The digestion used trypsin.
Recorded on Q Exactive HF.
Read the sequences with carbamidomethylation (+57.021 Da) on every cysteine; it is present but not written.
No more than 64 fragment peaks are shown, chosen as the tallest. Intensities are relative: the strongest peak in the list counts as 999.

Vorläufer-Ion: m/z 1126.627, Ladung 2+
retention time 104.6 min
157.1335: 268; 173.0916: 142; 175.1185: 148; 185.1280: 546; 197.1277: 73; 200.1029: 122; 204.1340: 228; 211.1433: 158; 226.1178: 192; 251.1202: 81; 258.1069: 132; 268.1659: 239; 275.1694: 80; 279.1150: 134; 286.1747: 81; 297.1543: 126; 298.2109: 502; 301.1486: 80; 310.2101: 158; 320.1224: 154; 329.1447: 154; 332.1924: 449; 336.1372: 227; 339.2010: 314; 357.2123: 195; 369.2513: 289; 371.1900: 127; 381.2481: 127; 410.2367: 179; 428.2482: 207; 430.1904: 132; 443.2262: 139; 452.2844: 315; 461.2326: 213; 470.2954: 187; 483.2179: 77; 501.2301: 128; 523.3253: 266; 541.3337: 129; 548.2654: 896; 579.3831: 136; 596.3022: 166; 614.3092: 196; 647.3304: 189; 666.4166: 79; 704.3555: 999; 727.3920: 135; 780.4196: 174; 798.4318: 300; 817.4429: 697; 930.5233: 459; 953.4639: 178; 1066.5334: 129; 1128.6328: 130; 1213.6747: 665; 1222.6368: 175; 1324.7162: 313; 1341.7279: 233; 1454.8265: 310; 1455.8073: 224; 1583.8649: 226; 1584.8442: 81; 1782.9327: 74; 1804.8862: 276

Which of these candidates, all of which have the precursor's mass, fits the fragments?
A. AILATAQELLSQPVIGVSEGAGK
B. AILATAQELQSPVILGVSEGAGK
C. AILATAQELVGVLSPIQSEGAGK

Candidate B.

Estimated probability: 99%
Annotated peaks: a2 at 157.1335 | internal AT at 173.0916 | b2 at 185.1280 | internal PV at 197.1277 | internal AQ at 200.1029 | y2 at 204.1340 | internal QE at 258.1069 | internal LAT-H2O at 268.1659 | y3 at 275.1694 | internal LAT at 286.1747 | b3 at 298.2109 | internal TAQ at 301.1486 | internal PVI at 310.2101 | internal AQE at 329.1447 | y4 at 332.1924 | internal LATA at 357.2123 | b4 at 369.2513 | internal QEL at 371.1900 | internal TAQE at 430.1904 | y5-H2O at 443.2262 | b5-H2O at 452.2844 | y5 at 461.2326 | b5 at 470.2954 | b6-H2O at 523.3253 | b6 at 541.3337 | y6 at 548.2654 | internal PVILGV at 579.3831 | y7 at 647.3304 | y8 at 704.3555 | b8-H2O at 780.4196 | b8 at 798.4318 | y9 at 817.4429 | y10 at 930.5233 | y13 at 1213.6747 | y14-NH3 at 1324.7162 | y14 at 1341.7279 | y15 at 1454.8265 | y16 at 1583.8649 | y18 at 1782.9327